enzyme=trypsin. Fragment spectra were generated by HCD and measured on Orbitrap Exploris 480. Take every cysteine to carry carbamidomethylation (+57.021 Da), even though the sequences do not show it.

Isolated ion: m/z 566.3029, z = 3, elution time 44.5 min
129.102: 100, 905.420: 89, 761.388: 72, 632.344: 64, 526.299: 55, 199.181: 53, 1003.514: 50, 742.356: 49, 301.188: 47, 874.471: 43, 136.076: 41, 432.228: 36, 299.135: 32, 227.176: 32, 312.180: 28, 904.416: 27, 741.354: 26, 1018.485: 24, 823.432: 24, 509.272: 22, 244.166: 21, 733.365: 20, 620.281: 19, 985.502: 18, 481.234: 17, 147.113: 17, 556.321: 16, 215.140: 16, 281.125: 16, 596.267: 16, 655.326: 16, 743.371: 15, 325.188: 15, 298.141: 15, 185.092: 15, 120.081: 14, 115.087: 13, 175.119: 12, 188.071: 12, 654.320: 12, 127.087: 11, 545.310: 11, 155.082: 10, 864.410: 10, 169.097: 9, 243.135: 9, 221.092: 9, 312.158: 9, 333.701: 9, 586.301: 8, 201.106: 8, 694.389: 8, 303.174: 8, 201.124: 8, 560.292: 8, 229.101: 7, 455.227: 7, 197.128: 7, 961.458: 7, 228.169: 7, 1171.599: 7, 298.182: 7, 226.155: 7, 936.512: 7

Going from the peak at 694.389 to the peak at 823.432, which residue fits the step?
The difference is 129.043, which corresponds to glutamate (E), residue mass 129.043.

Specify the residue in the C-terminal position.
Residue: lysine (K).

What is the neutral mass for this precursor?
That works out to 1695.887 Da: (m/z − 1.00728) × 3.

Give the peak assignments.
internal GP-CO 127.087
y1-H2O 129.102
y1 147.113
internal GP 155.082
internal PA 169.097
internal PS 185.092
internal SL 201.124
internal EL-CO 215.140
y2-H2O 226.155
b2 228.169
internal EL 243.135
y2 244.166
internal PSN-H2O 281.125
internal PAE 298.141
internal PSN 299.135
y3 301.188
b6-H2O^2 303.174
b6^2 312.180
y4 432.228
b5-NH3 509.272
b5 526.299
y5 545.310
y11^2 586.301
internal PSNPAE 596.267
y6 632.344
b7 694.389
y7-H2O 743.371
y7 761.388
b8 823.432
y8 874.471
b9 936.512
y9-H2O 985.502
y9 1003.514
y11 1171.599

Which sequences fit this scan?
VKPSNPAELESLMGPK (99%)

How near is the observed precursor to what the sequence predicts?
Calculated m/z 566.3028 implies an error of +0.2 ppm.